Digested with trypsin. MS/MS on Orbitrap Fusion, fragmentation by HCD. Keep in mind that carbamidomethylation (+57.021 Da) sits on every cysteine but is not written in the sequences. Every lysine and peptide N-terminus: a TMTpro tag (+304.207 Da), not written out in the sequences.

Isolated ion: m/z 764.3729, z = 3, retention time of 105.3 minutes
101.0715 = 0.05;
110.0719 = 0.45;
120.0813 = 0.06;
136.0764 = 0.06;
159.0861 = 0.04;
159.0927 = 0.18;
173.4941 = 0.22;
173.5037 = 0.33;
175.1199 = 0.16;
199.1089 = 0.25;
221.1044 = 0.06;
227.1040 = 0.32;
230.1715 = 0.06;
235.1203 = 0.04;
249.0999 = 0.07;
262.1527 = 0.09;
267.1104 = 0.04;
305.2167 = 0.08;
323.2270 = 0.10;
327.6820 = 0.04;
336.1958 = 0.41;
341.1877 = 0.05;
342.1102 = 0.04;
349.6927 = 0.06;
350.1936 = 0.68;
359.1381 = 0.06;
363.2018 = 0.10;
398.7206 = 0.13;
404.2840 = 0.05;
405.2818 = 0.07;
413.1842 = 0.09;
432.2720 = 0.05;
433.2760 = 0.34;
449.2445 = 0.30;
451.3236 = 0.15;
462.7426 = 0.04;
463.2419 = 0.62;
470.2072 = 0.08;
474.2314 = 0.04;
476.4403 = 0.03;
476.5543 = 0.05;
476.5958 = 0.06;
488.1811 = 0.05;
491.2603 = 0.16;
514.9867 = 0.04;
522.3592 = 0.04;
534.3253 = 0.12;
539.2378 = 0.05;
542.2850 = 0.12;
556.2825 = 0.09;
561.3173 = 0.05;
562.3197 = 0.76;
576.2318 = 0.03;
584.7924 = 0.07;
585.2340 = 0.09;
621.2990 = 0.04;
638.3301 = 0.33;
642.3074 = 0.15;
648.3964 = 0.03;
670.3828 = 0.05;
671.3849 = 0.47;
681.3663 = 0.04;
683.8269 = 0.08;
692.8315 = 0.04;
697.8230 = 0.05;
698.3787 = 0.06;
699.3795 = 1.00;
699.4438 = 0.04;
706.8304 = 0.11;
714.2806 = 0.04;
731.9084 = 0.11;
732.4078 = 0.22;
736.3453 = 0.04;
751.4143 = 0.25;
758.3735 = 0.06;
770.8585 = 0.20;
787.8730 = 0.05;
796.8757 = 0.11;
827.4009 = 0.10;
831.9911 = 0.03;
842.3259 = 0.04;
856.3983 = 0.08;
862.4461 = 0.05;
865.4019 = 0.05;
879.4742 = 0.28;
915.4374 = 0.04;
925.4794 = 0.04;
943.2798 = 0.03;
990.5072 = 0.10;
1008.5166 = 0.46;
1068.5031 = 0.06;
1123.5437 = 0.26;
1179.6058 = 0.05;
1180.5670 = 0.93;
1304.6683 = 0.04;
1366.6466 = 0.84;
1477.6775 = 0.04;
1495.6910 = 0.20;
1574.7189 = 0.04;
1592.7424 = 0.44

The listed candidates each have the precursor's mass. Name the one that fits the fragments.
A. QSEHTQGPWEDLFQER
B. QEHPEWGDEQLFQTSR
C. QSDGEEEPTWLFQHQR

Option: B; peptide: QEHPEWGDEQLFQTSR. Count the b and y ions that match: 2 for A, 29 for B and 2 for C.

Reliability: 0.99
Peak labels: 175.1199 (y1), 262.1527 (y2), 363.2018 (y3), 491.2603 (y4), 638.3301 (y5), 751.4143 (y6), 879.4742 (y7), 1008.5166 (y8), 1123.5437 (y9), 1180.5670 (y10), 1366.6466 (y11), 683.8269 (y11++), 1495.6910 (y12), 1592.7424 (y13), 796.8757 (y13++), 865.4019 (y14++), 433.2760 (b1), 562.3197 (b2), 699.3795 (b3), 350.1936 (b3++), 398.7206 (b4++), 925.4794 (b5), 463.2419 (b5++), 556.2825 (b6++), 584.7924 (b7++), 642.3074 (b8++), 706.8304 (b9++), 770.8585 (b10++), 827.4009 (b11++), 474.2314 (y4-NH3), 621.2990 (y5-NH3), 862.4461 (y7-NH3), 990.5072 (y8-H2O), 1477.6775 (y12-H2O), 787.8730 (y13-H2O++), 856.3983 (y14-H2O++), 681.3663 (b3-H2O), 341.1877 (b3-H2O++), 697.8230 (b9-H2O++), 405.2818 (a1), 534.3253 (a2), 671.3849 (a3), 758.3735 (precursor-H2O+++), 199.1089 (internal-PE-CO), 227.1040 (internal-PE), 235.1203 (internal-HP), 249.0999 (internal-EH-H2O), 267.1104 (internal-EH), 359.1381 (internal-WGD), 413.1842 (internal-PEW), 470.2072 (internal-PEWG), 488.1811 (internal-EWGD), 585.2340 (internal-PEWGD), 714.2806 (internal-PEWGDE), 101.0715 (Imm-Q), 110.0719 (Imm-H), 120.0813 (Imm-F), 159.0927 (Imm-W), 305.2167 (tag ion)